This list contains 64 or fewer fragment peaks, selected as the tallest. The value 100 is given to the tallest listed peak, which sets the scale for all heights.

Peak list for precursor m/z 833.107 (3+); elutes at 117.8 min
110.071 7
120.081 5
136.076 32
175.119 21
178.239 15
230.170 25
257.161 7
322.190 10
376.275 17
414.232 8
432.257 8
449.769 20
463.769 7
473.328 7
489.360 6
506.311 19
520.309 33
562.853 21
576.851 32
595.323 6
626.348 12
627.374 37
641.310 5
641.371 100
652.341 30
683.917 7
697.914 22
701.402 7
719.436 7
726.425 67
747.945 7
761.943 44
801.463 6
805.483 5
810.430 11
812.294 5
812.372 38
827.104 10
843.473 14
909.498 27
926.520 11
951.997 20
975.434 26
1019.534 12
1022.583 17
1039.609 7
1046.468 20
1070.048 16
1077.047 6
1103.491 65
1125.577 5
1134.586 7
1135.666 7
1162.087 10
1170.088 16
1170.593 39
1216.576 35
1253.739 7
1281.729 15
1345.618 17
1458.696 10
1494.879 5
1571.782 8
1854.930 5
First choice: (tmt)-EQRPSVLLELGAYC(cam)GYSAVR
Assignment confidence: 99%
Molecular formula: C107[13C]4H178N29[15N]O33S | Theoretical neutral mass: 2496.2998 Da | Matched intensity: 74% | Cleavages seen: 16 of 19 | From protein: catechol O-methyltransferase (COMT, A0ABI7ZGY3) | Precursor neutral mass: 2496.299 Da
Labelled peaks: 175.119 [y(1)], 432.257 [y(4)], 595.323 [y(5)], 652.341 [y(6)], 812.372 [y(7)], 975.434 [y(8)], 1046.468 [y(9)], 1103.491 [y(10)], 1216.576 [y(11)], 1345.618 [y(12)], 1458.696 [y(13)], 1571.782 [y(14)], 1854.930 [y(17)], 1070.048 [y(19)(2+)], 322.190 [b(3)(2+)], 414.232 [b(5)(2+)], 926.520 [b(6)], 463.769 [b(6)(2+)], 1039.609 [b(7)], 520.309 [b(7)(2+)], 576.851 [b(8)(2+)], 1281.729 [b(9)], 641.371 [b(9)(2+)], 697.914 [b(10)(2+)], 726.425 [b(11)(2+)], 761.943 [b(12)(2+)], 843.473 [b(13)(2+)], 951.997 [b(15)(2+)], 1077.047 [b(17)(2+)], 257.161 [y(2)-NH3], 626.348 [b(3)-NH3], 810.430 [b(5)-NH3], 909.498 [b(6)-NH3], 1022.583 [b(7)-NH3], 1135.666 [b(8)-NH3], 1253.739 [a(9)], 827.104 [precursor-H2O(3+)], 136.076 [immonium Y], 230.170 [whole tag]

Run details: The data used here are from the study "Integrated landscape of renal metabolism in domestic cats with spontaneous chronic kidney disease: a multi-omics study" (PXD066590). In terms of species, the sample is from Felis catus. The sample: material: kidney medulla. The protease here was trypsin. Instrument | Orbitrap Fusion Lumos.